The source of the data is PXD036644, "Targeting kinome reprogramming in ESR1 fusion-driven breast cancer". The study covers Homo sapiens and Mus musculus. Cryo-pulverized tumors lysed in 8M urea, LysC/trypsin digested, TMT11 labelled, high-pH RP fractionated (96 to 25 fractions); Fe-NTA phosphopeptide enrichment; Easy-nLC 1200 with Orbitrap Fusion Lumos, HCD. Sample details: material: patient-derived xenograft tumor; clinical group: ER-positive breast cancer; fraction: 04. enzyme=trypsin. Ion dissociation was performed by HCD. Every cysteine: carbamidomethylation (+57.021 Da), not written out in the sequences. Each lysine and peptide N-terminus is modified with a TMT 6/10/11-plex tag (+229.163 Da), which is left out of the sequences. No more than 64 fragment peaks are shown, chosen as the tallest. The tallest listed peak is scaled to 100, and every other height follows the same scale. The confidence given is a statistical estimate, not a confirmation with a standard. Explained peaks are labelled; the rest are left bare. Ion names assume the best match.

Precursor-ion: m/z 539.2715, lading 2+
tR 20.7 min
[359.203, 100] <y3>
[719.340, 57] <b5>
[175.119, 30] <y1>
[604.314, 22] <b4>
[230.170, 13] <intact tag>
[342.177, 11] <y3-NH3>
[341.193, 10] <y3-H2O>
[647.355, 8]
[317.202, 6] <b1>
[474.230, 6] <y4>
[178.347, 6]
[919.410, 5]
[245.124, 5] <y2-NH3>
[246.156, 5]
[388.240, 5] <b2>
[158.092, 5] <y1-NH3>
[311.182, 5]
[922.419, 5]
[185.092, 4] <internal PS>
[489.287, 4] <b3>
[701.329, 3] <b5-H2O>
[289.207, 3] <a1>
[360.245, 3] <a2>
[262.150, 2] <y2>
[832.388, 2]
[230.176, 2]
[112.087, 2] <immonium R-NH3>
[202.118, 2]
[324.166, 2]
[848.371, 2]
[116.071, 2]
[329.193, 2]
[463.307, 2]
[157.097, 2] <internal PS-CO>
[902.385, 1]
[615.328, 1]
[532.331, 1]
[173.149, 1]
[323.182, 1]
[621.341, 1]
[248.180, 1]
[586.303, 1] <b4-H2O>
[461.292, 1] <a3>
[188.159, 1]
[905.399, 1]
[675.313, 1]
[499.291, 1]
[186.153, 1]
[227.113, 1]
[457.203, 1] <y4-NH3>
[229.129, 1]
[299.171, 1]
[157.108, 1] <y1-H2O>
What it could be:
* SATDDPSR: 0.99
Elemental formula: C40[13C]4H73N12[15N]O18; Mass error: -1.5 ppm; Matched intensity: 82%; Organism: Mus musculus; Observed mass: 1076.528 Da